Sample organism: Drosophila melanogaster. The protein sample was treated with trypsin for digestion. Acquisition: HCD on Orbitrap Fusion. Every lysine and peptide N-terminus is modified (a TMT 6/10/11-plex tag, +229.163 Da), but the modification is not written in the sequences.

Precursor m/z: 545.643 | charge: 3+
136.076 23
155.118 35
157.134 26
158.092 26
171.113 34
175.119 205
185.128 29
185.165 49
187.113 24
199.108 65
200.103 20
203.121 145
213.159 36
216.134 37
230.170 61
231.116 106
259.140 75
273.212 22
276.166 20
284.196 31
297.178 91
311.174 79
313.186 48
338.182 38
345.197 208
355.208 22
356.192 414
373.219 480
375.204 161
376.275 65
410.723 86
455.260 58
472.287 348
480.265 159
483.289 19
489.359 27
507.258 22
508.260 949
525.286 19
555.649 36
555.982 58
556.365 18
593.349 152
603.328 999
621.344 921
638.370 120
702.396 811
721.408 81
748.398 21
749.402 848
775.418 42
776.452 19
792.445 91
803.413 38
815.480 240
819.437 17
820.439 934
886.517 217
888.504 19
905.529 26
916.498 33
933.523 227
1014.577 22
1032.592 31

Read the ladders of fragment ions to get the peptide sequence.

The precursor appears at m/z 545.643 with charge 3+; its neutral mass is 1633.907 Da.

y ladder as read from the C-terminus, with water plus a proton (19.018) as the base:
y1 175.119: +156.101 = R
y2 276.166: +101.047 = T
y3 373.219: +97.053 = P
y4 472.287: +99.068 = V
y5 603.328: +131.041 = M
y6 702.396: +99.068 = V
y7 815.480: +113.084 = L/I
y8 886.517: +71.037 = A
y9 1014.577: +128.060 = Q
Last y ion to MH+: 620.34 = a stretch of undetermined residues

Stepping through the b ions from the N-terminus, beginning from a proton (1.007):
b1 345.197: +344.190 = D with the terminal +229.16
b2 508.260: +163.063 = Y
b3 621.344: +113.084 = L/I
b4 749.402: +128.058 = Q
b5 820.439: +71.037 = A
b6 933.523: +113.084 = L/I
b7 1032.592: +99.069 = V

The peptide DYIQALVMVPTR is the match, with a theoretical mass of 1633.906 Da. Note that the steps do not separate L from I.

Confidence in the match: 0.99
Peaks accounted for: y1 175.119; y2 276.166; y3 373.219; y3²⁺ 187.113; y4 472.287; y5 603.328; y6 702.396; y7 815.480; y8 886.517; y9 1014.577; b1 345.197; b2 508.260; b3 621.344; b4 749.402; b5 820.439; b6 933.523; b7 1032.592; y1-NH3 158.092; y2-NH3 259.140; y3-H2O 355.208; y3-NH3 356.192; y4-NH3 455.260; b5-NH3 803.413; b6-NH3 916.498; a2 480.265; a3 593.349; a4 721.408; a5 792.445; a6 905.529; internal AL-CO 157.134; internal PT-CO 171.113; internal AL 185.128; internal LV-CO 185.165; internal PT 199.108; internal QA 200.103; internal VM-CO 203.121; internal LV 213.159; internal VM 231.116; internal ALV 284.196; internal IQA 313.186; imm Y 136.076; cleaved tag 230.170